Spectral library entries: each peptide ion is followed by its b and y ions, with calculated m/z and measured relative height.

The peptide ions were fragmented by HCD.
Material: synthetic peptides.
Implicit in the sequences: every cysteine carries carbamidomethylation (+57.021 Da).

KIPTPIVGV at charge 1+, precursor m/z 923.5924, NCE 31
-----
175.1077 (1) y2
242.1863 (6) b2
274.1761 (18) y3
339.2391 (3) b3
440.2867 (12) b4
484.3130 (100) y5
537.3395 (2) b5
585.3607 (7) y6
650.4236 (8) b6
682.4134 (80) y7
749.4920 (16) b7
795.4974 (10) y8
806.5134 (3) b8
-----

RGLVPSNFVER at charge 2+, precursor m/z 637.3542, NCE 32
-----
175.1190 (100) y1
426.2823 (33) b4
848.4261 (67) y7
1099.5895 (33) b10
1117.6000 (33) y10
-----

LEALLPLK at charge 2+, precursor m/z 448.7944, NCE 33
-----
147.1128 (15) y1
243.1339 (29) b2
260.1969 (6) y2
314.1711 (14) b3
357.2496 (100) y3
427.2551 (3) b4
470.3337 (16) y4
583.4178 (6) y5
654.4549 (43) y6
783.4974 (21) y7
-----

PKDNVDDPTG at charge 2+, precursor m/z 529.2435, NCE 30
-----
177.0870 (18) y2
226.1550 (18) b2
274.1397 (84) y3
341.1819 (5) b3
389.1667 (12) y4
392.6772 (18) b7^2
441.2036 (21) b8^2
455.2249 (5) b4
491.7274 (20) b9^2
554.2933 (18) b5
669.3203 (30) b6
784.3472 (100) b7
-----

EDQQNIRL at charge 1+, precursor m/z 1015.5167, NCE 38
-----
288.2030 (18) y2
373.1354 (22) b3
401.2871 (9) y3
501.1940 (17) b4
615.2369 (24) b5
643.3886 (7) y5
771.4471 (100) y6
884.4221 (22) b7
886.4741 (9) y7
-----

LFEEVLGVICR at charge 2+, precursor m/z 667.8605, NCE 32
-----
175.1190 (17) y1
261.1598 (48) b2
335.1496 (8) y2
390.2024 (13) b3
448.2337 (21) y3
519.2449 (19) b4
547.3021 (11) y4
604.3235 (100) y5
618.3134 (8) b5
717.4076 (73) y6
788.4189 (4) b7
816.4760 (36) y7
945.5186 (31) y8
1074.5612 (54) y9
1221.6296 (8) y10
-----

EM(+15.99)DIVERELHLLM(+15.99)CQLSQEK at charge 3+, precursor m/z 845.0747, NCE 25
-----
147.1128 (25) y1
491.2460 (50) y4
634.8006 (100) b10^2
691.3427 (75) b11^2
747.8847 (75) b12^2
758.3865 (75) y12^2
821.4024 (25) b13^2
892.4193 (25) y7
1015.0139 (25) y16^2
1018.4510 (25) b8
1021.9890 (50) b16^2
1039.4547 (50) y8
1065.5050 (25) b17^2
1071.5559 (25) y17^2
1129.5343 (50) b18^2
1131.5350 (25) b9
1152.5387 (50) y9
1194.0557 (50) b19^2
-----

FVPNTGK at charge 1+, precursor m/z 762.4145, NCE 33
-----
147.1128 (2) y1
204.1343 (3) y2
247.1441 (2) b2
305.1819 (20) y3
419.2249 (8) y4
516.2776 (100) y5
615.3461 (3) y6
-----

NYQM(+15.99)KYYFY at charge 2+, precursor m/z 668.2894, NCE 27
-----
182.0812 (64) y1
278.1135 (20) b2
329.1496 (100) y2
406.1721 (19) b3
422.6866 (6) b6^2
492.2129 (4) y3
504.2182 (4) b7^2
529.7362 (7) y7^2
553.2075 (16) b4
577.7524 (3) b8^2
611.2679 (6) y8^2
655.2762 (2) y4
681.3025 (12) b5
783.3712 (18) y5
844.3658 (49) b6
930.4066 (25) y6
1007.4291 (70) b7
1058.4652 (25) y7
1154.4976 (14) b8
-----

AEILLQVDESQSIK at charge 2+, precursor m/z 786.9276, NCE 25
-----
147.1128 (9) y1
201.0870 (29) b2
260.1969 (4) y2
314.1711 (79) b3
347.2289 (9) y3
427.2551 (66) b4
475.2875 (5) y4
517.2617 (4) y9^2
540.3392 (28) b5
562.3195 (12) y5
573.8037 (6) y10^2
630.3457 (9) y11^2
668.3978 (14) b6
686.8878 (13) y12^2
691.3621 (11) y6
767.4662 (12) b7
806.3890 (56) y7
882.4931 (2) b8
905.4575 (71) y8
1011.5357 (2) b9
1033.5160 (100) y9
1146.6001 (79) y10
1226.6263 (1) b11
1259.6842 (31) y11
1372.7682 (4) y12
-----

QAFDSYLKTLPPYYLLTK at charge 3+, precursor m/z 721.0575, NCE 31
-----
147.1128 (8) y1
200.1030 (10) b2
248.1605 (11) y2
347.1714 (3) b3
361.2445 (5) y3
449.2577 (9) y7^2
474.3286 (4) y4
497.7840 (80) y8^2
637.3920 (6) y5
668.8974 (3) y11^2
800.4553 (6) y6
825.3777 (4) b7
850.4871 (4) y14^2
897.5081 (36) y7
900.9640 (1) b15^2
908.0005 (1) y15^2
953.4727 (1) b8
981.5348 (12) y16^2
994.5608 (100) y8
1017.0533 (3) y17^2
1054.5204 (2) b9
1107.6449 (7) y9
1167.6045 (1) b10
1208.6925 (8) y10
1336.7875 (1) y11
-----

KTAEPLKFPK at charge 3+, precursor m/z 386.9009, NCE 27
-----
147.1128 (16) y1
215.6185 (2) b4^2
230.1499 (2) b2
244.1656 (40) y2
260.1681 (7) y4^2
264.1448 (2) b5^2
301.1870 (4) b3
365.2365 (66) y6^2
391.2340 (35) y3
429.7578 (6) y7^2
430.2296 (29) b4
458.2686 (8) b8^2
465.2764 (16) y8^2
506.7949 (17) b9^2
515.8002 (100) y9^2
519.3289 (39) y4
527.2824 (17) b5
632.4130 (14) y5
640.3665 (12) b6
729.4658 (69) y6
768.4614 (4) b7
858.5084 (13) y7
915.5298 (2) b8
929.5455 (3) y8
-----